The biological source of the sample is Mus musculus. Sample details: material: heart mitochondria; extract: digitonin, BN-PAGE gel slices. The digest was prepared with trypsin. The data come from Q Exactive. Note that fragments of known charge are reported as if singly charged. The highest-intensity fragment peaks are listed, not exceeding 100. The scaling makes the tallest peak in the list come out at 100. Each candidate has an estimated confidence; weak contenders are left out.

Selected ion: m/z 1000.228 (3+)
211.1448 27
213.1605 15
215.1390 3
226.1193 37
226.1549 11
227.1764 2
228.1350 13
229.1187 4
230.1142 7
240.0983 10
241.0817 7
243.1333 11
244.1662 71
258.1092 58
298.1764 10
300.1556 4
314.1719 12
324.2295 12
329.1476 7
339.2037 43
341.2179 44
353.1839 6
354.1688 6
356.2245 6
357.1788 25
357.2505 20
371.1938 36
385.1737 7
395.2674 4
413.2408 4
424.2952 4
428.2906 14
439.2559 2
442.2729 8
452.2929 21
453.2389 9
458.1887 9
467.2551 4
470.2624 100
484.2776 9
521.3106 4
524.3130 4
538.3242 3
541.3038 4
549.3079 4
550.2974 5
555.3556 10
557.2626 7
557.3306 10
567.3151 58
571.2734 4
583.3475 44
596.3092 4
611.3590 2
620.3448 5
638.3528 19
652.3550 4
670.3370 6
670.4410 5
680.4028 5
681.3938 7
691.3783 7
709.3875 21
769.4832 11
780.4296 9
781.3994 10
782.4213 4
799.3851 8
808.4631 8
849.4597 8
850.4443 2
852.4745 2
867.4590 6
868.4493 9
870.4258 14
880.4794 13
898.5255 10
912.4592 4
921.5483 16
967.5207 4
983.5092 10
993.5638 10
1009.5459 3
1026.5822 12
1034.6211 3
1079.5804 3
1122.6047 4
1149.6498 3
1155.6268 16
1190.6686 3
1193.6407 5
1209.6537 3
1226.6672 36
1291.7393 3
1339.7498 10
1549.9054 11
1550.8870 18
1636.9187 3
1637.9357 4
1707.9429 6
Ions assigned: y2 (244.17) | y3 (357.25) | y4 (428.29) | y5 (557.33) | y7 (769.48) | y8 (898.53) | y9 (1026.58) | y10 (1155.63) | y11 (1226.67) | y12 (1339.75) | y14 (1549.91) | y15 (1636.92) | y16 (1707.94) | b2 (213.16) | b3 (341.22) | b4 (470.26) | b5 (583.35) | b6 (680.40) | b7 (808.46) | b8 (921.55) | b9 (1034.62) | b10 (1149.65) | b12 (1291.74) | y2-H2O (226.15) | y11-NH3 (1209.65) | b4-NH3 (453.24) | a5 (555.36) | int. AAS (230.11) | int. DAA (258.11) | int. SPL (298.18) | int. LDA (300.16) | int. IAE (314.17) | int. PLI (324.23) | int. AEQ (329.15) | int. IPQ (339.20) | int. QEI-H2O (353.18) | int. VQE (357.18) | int. QEI (371.19) | int. PLIA (395.27) | int. LLDA (413.24) | int. AEQE (458.19) | int. PLIAE (524.31) | int. PQLLD (567.32) | int. PQLLDA (638.35) | y15 isotope (1637.94)
Interpretation: IVQEIPQLLDAAASPLIAEQEVLEALPK 0.99
Molecular formula: C136H228N32O43
Theoretical neutral mass: 2997.6638 Da
Share of listed intensity explained: 66%
Bonds covered: 22 of 27
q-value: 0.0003
Organism: Mus musculus